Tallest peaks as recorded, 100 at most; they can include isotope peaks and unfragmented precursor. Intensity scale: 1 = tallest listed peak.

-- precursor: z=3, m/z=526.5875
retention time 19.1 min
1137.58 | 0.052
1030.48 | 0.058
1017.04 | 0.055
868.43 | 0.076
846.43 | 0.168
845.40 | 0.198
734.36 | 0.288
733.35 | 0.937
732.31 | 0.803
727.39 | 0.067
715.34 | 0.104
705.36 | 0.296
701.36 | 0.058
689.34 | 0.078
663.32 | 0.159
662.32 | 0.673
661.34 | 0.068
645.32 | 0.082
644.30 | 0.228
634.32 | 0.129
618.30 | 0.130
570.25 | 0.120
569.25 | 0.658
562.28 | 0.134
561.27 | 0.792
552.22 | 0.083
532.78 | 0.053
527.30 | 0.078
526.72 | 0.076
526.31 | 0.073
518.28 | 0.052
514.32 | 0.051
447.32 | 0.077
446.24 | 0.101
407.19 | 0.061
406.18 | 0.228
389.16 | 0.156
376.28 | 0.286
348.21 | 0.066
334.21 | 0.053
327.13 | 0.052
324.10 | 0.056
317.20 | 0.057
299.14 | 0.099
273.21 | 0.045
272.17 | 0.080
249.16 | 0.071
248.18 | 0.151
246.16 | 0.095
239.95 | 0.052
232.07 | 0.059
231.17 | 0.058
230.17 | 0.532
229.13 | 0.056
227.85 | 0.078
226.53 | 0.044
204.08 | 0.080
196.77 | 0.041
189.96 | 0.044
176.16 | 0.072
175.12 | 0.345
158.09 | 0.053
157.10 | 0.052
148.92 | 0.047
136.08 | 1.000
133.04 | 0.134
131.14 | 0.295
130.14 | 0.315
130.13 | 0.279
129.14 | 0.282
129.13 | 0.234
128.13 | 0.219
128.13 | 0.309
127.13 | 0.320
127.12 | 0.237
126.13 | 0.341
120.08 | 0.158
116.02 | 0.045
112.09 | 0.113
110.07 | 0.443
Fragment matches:
m/z 175.12: y1
m/z 246.16: y2
m/z 406.18: y3
m/z 569.25: y4
m/z 732.31: y5
m/z 845.40: y6
m/z 317.20: b1
m/z 446.24: b2
m/z 561.27: b3
m/z 662.32: b4
m/z 733.35: b5
m/z 846.43: b6
m/z 158.09: y1-NH3
m/z 229.13: y2-NH3
m/z 389.16: y3-NH3
m/z 552.22: y4-NH3
m/z 644.30: b4-H2O
m/z 715.34: b5-H2O
m/z 634.32: a4
m/z 705.36: a5
m/z 204.08: internal-C[+57.0215]A-CO
m/z 232.07: internal-C[+57.0215]A
m/z 299.14: internal-YY-CO
m/z 324.10: internal-YC[+57.0215]
m/z 327.13: internal-YY
m/z 112.09: imm. R-NH3
m/z 133.04: imm. C(cam)
m/z 136.08: imm. Y
m/z 230.17: tag ion
m/z 126.13: reporter ion
m/z 127.12: reporter ion
m/z 127.13: reporter ion
m/z 128.13: reporter ion
m/z 128.13: reporter ion
m/z 129.13: reporter ion
m/z 129.14: reporter ion
m/z 130.13: reporter ion
m/z 130.14: reporter ion
m/z 131.14: reporter ion
m/z 231.17: tag ion 13C
m/z 407.19: y3 13C
m/z 562.28: b3 13C
m/z 570.25: y4 13C
m/z 663.32: b4 13C
Match: [+229.1629]-SEDTALYYC[+57.0215]AR, 99%
Molecular formula: C65[13C]4H105N16[15N]O23S; Monoisotopic mass: 1576.7394 Da; Mass error: +0.8 ppm; Bonds covered: 10 of 10; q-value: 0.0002

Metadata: The sample was obtained from Homo sapiens. Experimental condition: material: vitreous humor. The peptides come from proteins digested with trypsin. Spectra from Orbitrap Exploris 480, fragmentation method HCD.